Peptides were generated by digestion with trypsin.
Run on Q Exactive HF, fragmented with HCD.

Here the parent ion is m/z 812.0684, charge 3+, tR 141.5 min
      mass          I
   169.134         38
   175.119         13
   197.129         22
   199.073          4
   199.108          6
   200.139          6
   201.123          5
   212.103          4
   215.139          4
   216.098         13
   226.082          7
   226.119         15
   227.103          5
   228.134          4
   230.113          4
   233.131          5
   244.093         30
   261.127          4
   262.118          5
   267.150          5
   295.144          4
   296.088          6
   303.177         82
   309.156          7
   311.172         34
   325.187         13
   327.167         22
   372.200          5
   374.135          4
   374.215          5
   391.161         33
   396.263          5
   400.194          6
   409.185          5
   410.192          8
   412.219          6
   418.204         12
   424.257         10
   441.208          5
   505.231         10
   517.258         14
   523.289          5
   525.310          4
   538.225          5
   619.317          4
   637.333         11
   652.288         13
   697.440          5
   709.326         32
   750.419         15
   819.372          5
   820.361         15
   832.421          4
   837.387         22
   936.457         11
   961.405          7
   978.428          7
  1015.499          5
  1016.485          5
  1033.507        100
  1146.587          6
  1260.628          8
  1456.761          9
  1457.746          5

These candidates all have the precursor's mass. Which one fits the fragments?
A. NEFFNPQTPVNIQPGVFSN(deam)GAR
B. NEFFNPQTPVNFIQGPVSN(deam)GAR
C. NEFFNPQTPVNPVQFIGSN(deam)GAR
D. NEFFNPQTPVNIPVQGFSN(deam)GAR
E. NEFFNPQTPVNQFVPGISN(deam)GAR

The answer is NEFFNPQTPVNIPVQGFSN(deam)GAR, option D. The counts of b and y ions that match are 13 for A, 11 for B, 11 for C, 16 for D and 11 for E.

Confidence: 99%
Peak labels: internal PV-CO at 169.134; y1 at 175.119; internal PV at 197.129; internal TP at 199.108; internal NI-CO at 200.139; internal NP at 212.103; a2 at 216.098; b2-H2O at 226.082; internal PQ at 226.119; internal NI at 228.134; internal QT at 230.113; b2 at 244.093; internal FN at 262.118; internal FF-CO at 267.150; internal FF at 295.144; y3 at 303.177; internal PQT-H2O at 309.156; internal PVN at 311.172; internal NIP at 325.187; internal PQT at 327.167; b3-NH3 at 374.135; b3 at 391.161; y4-H2O at 400.194; internal FFN at 409.185; y8-H2O^2 at 410.192; internal TPVN at 412.219; y4 at 418.204; internal PVNI at 424.257; internal NPQT at 441.208; y5 at 505.231; y10^2 at 517.258; internal PQTPV at 523.289; b4 at 538.225; internal PQTPVN at 637.333; y7 at 709.326; y8-H2O at 819.372; y8-NH3 at 820.361; y8 at 837.387; y9 at 936.457; b8-NH3 at 961.405; b8 at 978.428; y10-H2O at 1015.499; y10-NH3 at 1016.485; y10 at 1033.507; y11 at 1146.587; y12 at 1260.628; y14 at 1456.761